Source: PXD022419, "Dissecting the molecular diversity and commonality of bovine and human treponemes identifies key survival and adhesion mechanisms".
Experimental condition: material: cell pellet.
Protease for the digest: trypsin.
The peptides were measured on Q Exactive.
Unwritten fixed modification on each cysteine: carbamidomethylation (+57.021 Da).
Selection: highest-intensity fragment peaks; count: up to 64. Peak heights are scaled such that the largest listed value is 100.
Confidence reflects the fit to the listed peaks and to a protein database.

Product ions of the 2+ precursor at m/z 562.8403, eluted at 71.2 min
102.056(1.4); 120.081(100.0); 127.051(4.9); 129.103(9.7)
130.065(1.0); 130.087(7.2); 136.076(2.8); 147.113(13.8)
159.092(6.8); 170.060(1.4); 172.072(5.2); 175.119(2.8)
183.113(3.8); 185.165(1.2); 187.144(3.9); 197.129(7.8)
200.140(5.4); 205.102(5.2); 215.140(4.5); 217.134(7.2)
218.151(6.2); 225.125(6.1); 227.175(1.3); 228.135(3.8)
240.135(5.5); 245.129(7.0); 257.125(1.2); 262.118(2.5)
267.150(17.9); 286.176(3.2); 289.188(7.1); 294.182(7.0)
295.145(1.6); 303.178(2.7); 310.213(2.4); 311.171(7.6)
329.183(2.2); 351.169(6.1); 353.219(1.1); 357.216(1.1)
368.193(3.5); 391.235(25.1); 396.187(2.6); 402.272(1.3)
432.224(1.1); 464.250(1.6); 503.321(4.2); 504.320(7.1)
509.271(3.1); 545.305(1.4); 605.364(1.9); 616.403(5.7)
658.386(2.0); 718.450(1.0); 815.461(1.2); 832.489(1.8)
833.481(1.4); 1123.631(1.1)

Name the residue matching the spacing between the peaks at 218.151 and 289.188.
A gap of 71.037 fits alanine (A), residue mass 71.037.

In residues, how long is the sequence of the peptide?
11 residues.

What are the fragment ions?
147.113 is y1 +K | 218.151 is y2 +A | 289.188 is y3 +A | 402.272 is y4 +I | 503.321 is y5 +T | 616.403 is y6 +I | 225.125 is b2 +(pyro)-QL | 396.187 is b4 +GN | 509.271 is b5 +I | 129.103 is y1-H2O | 130.087 is y1-NH3 | 200.140 is y2-H2O | 197.129 is a2 | 368.193 is a4

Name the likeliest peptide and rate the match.
1. (pyro)-QLGNIITIAAK | 0.99
Probable co-eluting peptide: FFNLTLPFK (2+), giving 294.182 is y2 | 295.145 is b2 | 391.235 is y3 | 504.320 is y4 | 605.364 is y5 | 718.450 is y6 | 832.489 is y7